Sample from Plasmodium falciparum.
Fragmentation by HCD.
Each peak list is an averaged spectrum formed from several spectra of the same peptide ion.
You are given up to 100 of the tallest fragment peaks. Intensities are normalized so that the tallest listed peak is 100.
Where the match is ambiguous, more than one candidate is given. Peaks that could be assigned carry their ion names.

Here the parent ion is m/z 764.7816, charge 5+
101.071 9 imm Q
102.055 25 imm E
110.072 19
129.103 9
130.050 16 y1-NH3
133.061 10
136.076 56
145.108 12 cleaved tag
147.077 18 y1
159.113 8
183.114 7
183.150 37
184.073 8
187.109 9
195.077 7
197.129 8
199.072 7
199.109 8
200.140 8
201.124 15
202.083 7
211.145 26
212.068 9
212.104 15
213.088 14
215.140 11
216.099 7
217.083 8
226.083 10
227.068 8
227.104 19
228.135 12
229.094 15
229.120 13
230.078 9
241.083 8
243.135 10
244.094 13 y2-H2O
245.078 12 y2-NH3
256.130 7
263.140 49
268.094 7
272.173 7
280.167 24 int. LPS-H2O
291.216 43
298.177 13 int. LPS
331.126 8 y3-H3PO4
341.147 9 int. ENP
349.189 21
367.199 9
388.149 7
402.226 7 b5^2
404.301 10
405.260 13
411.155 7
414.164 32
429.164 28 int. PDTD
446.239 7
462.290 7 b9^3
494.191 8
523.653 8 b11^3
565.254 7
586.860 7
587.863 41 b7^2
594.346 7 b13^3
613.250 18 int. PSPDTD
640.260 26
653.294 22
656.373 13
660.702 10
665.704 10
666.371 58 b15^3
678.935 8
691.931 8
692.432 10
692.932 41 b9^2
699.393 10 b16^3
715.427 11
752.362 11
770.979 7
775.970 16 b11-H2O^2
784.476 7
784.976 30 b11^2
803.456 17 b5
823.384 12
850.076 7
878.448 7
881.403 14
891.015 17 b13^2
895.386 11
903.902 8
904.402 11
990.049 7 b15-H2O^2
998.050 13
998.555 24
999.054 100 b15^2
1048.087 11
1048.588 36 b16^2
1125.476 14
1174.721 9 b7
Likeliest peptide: (itraq4)-K(itraq4)SPSDVK(itraq4)PLPSPDTDVPLSSVEIENPETS(ph)DQ (uncertain, 40%); else (itraq4)-K(itraq4)SPSDVK(itraq4)PLPSPDTDVPLSS(ph)VEIENPETSDQ (outside chance, 15%); else (itraq4)-K(itraq4)SPSDVK(itraq4)PLPSPDTDVPLS(ph)SVEIENPETSDQ (outside chance, 15%); else (itraq4)-K(itraq4)SPSDVK(itraq4)PLPSPDTDVPLSSVEIENPET(ph)SDQ (outside chance, 15%)
Localization is not certain.